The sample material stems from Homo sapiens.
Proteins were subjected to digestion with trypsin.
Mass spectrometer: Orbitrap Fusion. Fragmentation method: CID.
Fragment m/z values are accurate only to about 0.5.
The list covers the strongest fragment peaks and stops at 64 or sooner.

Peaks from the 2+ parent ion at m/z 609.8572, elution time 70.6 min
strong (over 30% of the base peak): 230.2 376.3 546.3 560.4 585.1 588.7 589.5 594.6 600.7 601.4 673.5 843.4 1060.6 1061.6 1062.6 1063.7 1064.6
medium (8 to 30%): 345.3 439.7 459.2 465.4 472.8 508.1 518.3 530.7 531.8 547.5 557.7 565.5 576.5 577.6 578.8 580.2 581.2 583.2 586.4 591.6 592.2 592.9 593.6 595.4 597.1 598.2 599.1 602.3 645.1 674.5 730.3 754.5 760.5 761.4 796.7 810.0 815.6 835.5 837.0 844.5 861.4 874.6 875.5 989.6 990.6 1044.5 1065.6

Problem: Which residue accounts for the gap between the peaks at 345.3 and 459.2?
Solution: Between the peaks lies a gap of 113.9, matching asparagine (N), for which the residue mass is 114.0.

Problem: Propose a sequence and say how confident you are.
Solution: [TMT6plex]-DNSPSLK[TMT6plex] - almost certain

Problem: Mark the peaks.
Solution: y1 = 376.3, y3 = 576.5, y4 = 673.5, y5 = 760.5, y6 = 874.6, b1 = 345.3, b2 = 459.2, b3 = 546.3, b5 = 730.3, b6 = 843.4, a3 = 518.3, prec-18^2 = 600.7, y4 M+1 = 674.5, y5 M+1 = 761.4, b6 M+1 = 844.5, y6 M+1 = 875.5

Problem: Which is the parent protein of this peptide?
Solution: C-Maf-inducing protein (CMIP, Q8IY22), residues 347 to 353.